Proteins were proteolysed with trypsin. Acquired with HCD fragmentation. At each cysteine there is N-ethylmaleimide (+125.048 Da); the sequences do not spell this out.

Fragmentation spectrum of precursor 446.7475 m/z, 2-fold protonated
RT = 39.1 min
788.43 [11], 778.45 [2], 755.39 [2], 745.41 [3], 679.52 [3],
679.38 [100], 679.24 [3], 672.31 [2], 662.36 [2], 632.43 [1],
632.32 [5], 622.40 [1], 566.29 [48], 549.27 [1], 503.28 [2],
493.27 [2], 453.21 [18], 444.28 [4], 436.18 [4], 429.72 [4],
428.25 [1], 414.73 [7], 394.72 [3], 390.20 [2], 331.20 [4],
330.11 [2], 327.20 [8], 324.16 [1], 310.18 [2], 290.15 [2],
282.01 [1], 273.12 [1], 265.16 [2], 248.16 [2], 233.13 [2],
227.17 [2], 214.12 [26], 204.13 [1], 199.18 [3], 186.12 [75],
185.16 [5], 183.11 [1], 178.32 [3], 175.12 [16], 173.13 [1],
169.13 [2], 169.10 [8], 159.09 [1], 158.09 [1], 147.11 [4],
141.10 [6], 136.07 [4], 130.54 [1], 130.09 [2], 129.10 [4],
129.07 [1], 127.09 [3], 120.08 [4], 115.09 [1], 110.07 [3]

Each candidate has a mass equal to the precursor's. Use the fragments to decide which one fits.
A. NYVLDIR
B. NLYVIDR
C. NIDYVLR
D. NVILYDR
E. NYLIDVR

Option D, NVILYDR. Counting the matched b and y ions gives 2 for A, 3 for B, 2 for C, 8 for D and 2 for E.

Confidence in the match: confident
Peak labels: {"136.07": "Imm-Y", "158.09": "y1-NH3", "175.12": "y1", "186.12": "a2", "199.18": "int. IL-CO", "214.12": "b2", "227.17": "int. IL", "273.12": "y2-NH3", "290.15": "y2", "310.18": "b3-NH3", "327.20": "b3", "436.18": "y3-NH3", "453.21": "y3", "549.27": "y4-NH3", "566.29": "y4", "679.38": "y5", "778.45": "y6"}